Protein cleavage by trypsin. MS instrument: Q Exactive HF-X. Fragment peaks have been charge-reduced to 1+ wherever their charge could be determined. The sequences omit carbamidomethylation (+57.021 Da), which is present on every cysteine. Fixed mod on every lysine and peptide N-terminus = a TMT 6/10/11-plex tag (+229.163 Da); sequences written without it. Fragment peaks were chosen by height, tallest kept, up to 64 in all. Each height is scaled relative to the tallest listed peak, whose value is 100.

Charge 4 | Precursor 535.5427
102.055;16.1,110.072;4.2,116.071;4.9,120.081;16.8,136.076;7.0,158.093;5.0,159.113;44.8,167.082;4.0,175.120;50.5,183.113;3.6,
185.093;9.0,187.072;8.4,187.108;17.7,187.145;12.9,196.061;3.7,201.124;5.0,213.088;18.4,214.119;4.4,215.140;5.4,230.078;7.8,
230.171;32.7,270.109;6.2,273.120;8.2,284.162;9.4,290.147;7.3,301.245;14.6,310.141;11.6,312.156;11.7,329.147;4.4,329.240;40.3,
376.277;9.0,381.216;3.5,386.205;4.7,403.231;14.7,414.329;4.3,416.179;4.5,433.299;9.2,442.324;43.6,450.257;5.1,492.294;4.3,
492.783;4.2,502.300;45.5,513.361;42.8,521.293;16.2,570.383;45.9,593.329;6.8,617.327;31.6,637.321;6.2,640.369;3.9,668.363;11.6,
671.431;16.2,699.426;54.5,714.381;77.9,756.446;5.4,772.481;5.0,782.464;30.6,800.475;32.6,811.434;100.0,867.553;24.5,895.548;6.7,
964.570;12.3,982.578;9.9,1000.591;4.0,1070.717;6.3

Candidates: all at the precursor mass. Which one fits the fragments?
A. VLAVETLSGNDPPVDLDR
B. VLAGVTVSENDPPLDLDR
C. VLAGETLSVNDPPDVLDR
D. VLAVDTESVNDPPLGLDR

C = VLAGETLSVNDPPDVLDR.

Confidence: confident
Interpreted peaks: 811.434 -> y7 | 714.381 -> y6 | 699.426 -> b5 | 175.120 -> y1 | 570.383 -> b4 | 502.300 -> y4 | 159.113 -> int. SV-CO | 442.324 -> b2 | 513.361 -> b3 | 329.240 -> b1 | 230.171 -> intact tag | 800.475 -> b6 | 617.327 -> y5 | 782.464 -> b6-H2O | 213.088 -> int. DP | 187.108 -> int. SV | 671.431 -> a5 | 102.055 -> immonium E | 403.231 -> y3 | 301.245 -> a1 | 187.145 -> int. TL-CO | 312.156 -> int. PDV | 310.141 -> int. DPP | 982.578 -> b8-H2O | 185.093 -> int. DP-CO | 187.072 -> int. GE | 273.120 -> y2-NH3 | 230.078 -> int. ND | 290.147 -> y2 | 895.548 -> b7-H2O | 637.321 -> int. PPDVLD | 215.140 -> int. TL | 772.481 -> a6 | 201.124 -> int. LS | 158.093 -> y1-NH3 | 386.205 -> y3-NH3 | 416.179 -> int. SVND | 329.147 -> int. VND | 214.119 -> int. VN | 414.329 -> a2 | 1000.591 -> b8 | 183.113 -> int. LS-H2O